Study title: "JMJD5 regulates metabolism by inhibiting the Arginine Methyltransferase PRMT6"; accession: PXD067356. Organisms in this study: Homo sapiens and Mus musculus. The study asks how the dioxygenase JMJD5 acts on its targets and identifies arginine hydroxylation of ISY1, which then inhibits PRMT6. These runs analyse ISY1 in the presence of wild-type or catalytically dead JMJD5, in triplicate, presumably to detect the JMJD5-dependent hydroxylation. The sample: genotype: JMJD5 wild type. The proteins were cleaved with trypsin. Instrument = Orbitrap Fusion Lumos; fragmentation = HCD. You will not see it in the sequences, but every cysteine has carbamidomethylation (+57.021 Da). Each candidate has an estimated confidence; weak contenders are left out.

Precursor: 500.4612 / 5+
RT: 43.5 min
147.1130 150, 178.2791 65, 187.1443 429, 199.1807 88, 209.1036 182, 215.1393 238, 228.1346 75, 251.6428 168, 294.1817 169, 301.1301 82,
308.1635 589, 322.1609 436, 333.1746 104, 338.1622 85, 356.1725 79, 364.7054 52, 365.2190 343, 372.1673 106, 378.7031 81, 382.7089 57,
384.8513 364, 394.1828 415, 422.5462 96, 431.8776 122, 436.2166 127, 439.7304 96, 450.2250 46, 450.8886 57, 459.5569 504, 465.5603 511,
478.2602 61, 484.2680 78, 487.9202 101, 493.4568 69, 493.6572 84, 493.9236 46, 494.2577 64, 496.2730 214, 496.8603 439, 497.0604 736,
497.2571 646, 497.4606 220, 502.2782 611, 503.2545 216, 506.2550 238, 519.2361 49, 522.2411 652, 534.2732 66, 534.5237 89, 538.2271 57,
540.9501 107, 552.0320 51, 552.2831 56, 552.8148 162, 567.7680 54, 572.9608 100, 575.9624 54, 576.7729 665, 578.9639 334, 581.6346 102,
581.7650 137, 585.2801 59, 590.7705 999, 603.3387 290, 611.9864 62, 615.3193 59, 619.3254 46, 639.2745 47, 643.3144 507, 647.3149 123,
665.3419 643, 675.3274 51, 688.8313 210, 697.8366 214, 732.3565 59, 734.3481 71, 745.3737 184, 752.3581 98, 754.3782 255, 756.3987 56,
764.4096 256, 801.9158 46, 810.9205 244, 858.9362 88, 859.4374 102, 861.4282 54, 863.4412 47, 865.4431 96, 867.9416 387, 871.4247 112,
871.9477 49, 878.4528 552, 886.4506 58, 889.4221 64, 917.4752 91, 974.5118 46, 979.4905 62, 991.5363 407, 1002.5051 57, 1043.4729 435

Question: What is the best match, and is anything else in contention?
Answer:
* MRFAHIDGDHLTLLNVYHAFK (0.99)

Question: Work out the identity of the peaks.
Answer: 590.7705 (b10++), 497.0604 (p-NH3^5), 522.2411 (b9++), 497.2571 (p-NH3^5 isotope), 665.3419 (y5), 502.2782 (y4), 878.4528 (y7), 465.5603 (b12+++), 643.3144 (b5), 496.8603 (p-H2O^5), 322.1609 (b5++), 1043.4729 (b9), 187.1443 (internal-LT-CO), 394.1828 (b10+++), 991.5363 (y8), 867.9416 (b15++), 365.2190 (y3), 578.9639 (b15+++), 603.3387 (y10++), 764.4096 (y6), 754.3782 (b13++), 810.9205 (b14++), 215.1393 (internal-LT), 506.2550 (b4), 497.4606 (p-NH3^5 2nd isotope), 503.2545 (b13+++), 496.2730 (y8++), 697.8366 (b12++), 688.8313 (b12-H2O++), 745.3737 (b13-H2O++), 209.1036 (internal-AH), 294.1817 (y2), 251.6428 (y4++), 552.8148 (y9++), 147.1130 (y1), 581.7650 (b10-H2O++), 436.2166 (b7++), 647.3149 (b11++), 431.8776 (b11+++), 871.4247 (b7), 540.9501 (b14+++), 372.1673 (internal-YHA), 333.1746 (y5++), 859.4374 (b15-NH3++), 581.6346 (y15+++), 439.7304 (y7++), 917.4752 (b16++), 858.9362 (b15-H2O++), 301.1301 (internal-YH), 378.7031 (b6++), 356.1725 (internal-FAH), 484.2680 (y4-H2O), 228.1346 (internal-LN), 611.9864 (b16+++), 478.2602 (a4), 615.3193 (a5), 382.7089 (y6++), 756.3987 (b6), 861.4282 (y7-NH3), 519.2361 (internal-YHAF), 871.9477 (y15++), 863.4412 (y15-NH3++), 801.9158 (b14-H2O++), 619.3254 (y16+++), 974.5118 (y8-NH3)